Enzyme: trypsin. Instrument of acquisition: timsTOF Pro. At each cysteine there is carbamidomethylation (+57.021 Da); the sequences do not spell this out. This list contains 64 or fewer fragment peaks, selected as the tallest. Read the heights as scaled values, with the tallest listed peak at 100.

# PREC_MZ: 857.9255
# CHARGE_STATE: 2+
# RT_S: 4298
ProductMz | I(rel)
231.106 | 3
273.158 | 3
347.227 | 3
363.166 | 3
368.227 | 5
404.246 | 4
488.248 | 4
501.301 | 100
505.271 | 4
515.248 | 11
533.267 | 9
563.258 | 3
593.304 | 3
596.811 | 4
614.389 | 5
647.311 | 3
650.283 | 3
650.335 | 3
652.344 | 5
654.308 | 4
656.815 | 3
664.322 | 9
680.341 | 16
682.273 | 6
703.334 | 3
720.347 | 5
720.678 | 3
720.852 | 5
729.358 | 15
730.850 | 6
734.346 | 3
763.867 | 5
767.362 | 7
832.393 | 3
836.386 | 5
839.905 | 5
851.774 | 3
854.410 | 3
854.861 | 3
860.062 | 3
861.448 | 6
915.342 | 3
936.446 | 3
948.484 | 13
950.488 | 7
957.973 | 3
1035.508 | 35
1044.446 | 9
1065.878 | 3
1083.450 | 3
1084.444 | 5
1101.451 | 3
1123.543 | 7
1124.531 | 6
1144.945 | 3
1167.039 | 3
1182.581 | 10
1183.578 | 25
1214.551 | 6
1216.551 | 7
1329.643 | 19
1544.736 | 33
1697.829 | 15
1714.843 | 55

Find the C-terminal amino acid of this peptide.
Lysine, i.e. K.

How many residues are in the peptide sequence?
The peptide is 16 residues long.

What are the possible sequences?
1. AVSQFFSSSCIPGISK, 99%

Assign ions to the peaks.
{"y3": 347.227, "int. SQF": 363.166, "y4": 404.246, "y5": 501.301, "a5": 505.271, "b5": 533.267, "y6": 614.389, "a6": 652.344, "y12-17(2+)": 656.815, "b6": 680.341, "y13-18(2+)": 720.347, "y13-17(2+)": 720.852, "y13(2+)": 729.358, "y14-18(2+)": 763.867, "b7": 767.362, "b8-18": 836.386, "b8": 854.410, "y8": 861.448, "y9": 948.484, "y10": 1035.508, "b10-18": 1083.450, "b10-17": 1084.444, "b10": 1101.451, "y11": 1182.581, "b11": 1214.551, "y12": 1329.643, "y14": 1544.736, "precursor": 1714.843}